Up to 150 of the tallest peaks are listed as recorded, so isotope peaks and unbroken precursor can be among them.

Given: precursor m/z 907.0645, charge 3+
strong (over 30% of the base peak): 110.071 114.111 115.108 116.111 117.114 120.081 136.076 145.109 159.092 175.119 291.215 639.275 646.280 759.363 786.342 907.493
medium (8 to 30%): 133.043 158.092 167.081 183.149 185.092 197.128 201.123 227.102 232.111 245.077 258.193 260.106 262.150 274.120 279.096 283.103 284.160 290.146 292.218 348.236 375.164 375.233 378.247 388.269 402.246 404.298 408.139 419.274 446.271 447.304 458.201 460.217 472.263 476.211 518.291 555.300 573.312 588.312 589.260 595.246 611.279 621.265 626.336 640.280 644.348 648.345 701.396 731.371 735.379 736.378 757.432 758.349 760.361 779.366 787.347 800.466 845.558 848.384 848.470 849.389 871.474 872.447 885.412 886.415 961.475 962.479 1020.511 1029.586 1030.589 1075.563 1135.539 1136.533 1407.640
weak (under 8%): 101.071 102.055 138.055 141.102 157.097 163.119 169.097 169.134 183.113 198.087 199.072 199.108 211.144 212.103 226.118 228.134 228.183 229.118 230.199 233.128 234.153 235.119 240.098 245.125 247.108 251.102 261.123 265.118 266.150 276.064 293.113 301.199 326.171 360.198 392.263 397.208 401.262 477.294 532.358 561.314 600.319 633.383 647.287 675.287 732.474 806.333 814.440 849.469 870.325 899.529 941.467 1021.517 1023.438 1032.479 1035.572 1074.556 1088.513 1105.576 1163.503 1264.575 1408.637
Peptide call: [+144.1021]-DDTYFVYDEYEDGDLSSWISR
Confidence: confident
Not ruled out: none
Molecular formula: C119[13C]3H167N26[15N]O44
Monoisotopic mass: 2718.1731 Da
Error: -0.5 ppm
Backbone bonds with an ion: 16 of 20
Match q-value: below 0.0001
From protein: Protein disulfide-isomerase TMX3 (Tmx3, Q8BXZ1)
Residues the ladder does not order: D1-D2, Y7-D8, E9-Y10, G13-D14
Labelled peaks:
  102.06 immonium E
  114.11 tag reporter
  115.11 tag reporter
  116.11 tag reporter
  117.11 tag reporter
  120.08 immonium F
  136.08 immonium Y
  145.11 tag ion
  158.09 y1-NH3+
  159.09 immonium W
  175.12 y1+
  245.13 y2-NH3+
  262.15 y2+
  375.16 b2+
  375.23 y3+
  408.14 internal YDE
  458.20 b3-H2O+
  476.21 b3+
  561.31 y4+
  611.28 a4+
  621.27 b4-H2O+
  639.28 b4+
  640.28 b4+ M+1
  648.35 y5+
  735.38 y6+
  736.38 y6+ M+1
  758.35 a5+
  786.34 b5+
  787.35 b5+ M+1
  848.47 y7+
  849.47 y7+ M+1
  885.41 b6+
  886.42 b6+ M+1
  1020.51 y9+
  1021.52 y9+ M+1
  1135.54 y10+
  1136.53 y10+ M+1
  1163.50 b8+
  1264.58 y11+

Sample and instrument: Derived from Mus musculus. Experimental condition: material: sperm; itraq mix: Cmtm4 knockout and wild type. Digest: trypsin. Run on Q Exactive.